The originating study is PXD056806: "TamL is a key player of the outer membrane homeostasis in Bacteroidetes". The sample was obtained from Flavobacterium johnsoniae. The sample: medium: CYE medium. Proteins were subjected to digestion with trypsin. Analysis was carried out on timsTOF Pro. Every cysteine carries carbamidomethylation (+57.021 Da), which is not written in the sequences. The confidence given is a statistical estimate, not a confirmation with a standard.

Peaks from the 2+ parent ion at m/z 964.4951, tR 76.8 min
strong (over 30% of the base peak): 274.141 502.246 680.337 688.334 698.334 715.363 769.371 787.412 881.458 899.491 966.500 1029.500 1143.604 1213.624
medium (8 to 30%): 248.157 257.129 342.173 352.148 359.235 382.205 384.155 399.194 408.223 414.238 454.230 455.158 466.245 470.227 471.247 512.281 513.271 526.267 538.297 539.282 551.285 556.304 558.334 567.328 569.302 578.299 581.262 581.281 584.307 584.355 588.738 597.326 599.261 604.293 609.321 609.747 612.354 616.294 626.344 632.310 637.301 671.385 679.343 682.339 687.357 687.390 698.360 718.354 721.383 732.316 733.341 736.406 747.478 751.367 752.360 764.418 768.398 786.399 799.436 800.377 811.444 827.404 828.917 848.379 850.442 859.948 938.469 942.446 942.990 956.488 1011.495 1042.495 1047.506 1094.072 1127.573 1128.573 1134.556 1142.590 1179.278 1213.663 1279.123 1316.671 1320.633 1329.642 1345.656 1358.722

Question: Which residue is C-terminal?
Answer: Residue: lysine (K).

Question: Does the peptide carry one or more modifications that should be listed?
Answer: No reportable modification.

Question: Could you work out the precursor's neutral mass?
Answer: First m/z − 1.00728, then × 2: 1926.976 Da.

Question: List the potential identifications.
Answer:
1) TTALDNVALPMIYAGYSK | 99%

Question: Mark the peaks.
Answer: 1213.624: y11, 1029.500: y9, 881.458: b9-H2O, 688.334: y6, 715.363: b7, 502.246: b5, 274.141: b3, 698.334: b7-NH3, 899.491: b9, 769.371: b8-NH3, 454.230: y4, 768.398: b8-H2O, 1142.590: y10, 616.294: b6, 786.399: b8, 599.261: b6-NH3, 1128.573: b11+i, 1011.495: y9-H2O, 1127.573: b11

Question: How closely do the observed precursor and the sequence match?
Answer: Theoretical m/z = 964.4953, thus error = -0.2 ppm.

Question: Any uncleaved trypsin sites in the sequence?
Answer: No site was missed.

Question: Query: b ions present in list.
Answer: b3, b5, b6, b7, b8, b9 and b11.

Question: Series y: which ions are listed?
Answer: y4, y6, y9, y10 and y11.